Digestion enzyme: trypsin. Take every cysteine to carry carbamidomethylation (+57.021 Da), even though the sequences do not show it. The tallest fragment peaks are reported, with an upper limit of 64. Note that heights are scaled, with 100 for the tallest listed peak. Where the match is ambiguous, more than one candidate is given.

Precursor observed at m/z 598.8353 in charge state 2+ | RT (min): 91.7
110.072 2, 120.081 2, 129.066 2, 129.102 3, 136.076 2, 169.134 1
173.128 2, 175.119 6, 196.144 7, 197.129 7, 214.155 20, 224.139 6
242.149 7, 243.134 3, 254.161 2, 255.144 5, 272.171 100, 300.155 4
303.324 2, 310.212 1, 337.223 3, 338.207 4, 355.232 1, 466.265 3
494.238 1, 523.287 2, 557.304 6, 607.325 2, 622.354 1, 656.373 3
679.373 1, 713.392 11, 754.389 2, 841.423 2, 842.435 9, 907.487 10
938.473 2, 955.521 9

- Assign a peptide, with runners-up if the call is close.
  1. QIIEGVGLDPR, probability 0.99

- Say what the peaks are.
  272.171	y2
214.155	a2
713.392	y7
907.487	b9-H2O
842.435	y8
955.521	y9
242.149	b2
224.139	b2-H2O
557.304	y5
175.119	y1
255.144	y2-NH3
338.207	b3-NH3
300.155	internal IEG
337.223	b3-H2O
243.134	internal IE
656.373	y6
466.265	b4-H2O
523.287	b5-H2O
254.161	y2-H2O
355.232	b3
679.373	b7-H2O
622.354	b6-H2O

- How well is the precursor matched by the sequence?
  Using the theoretical m/z of 598.8353, one obtains an error of 0.0 ppm.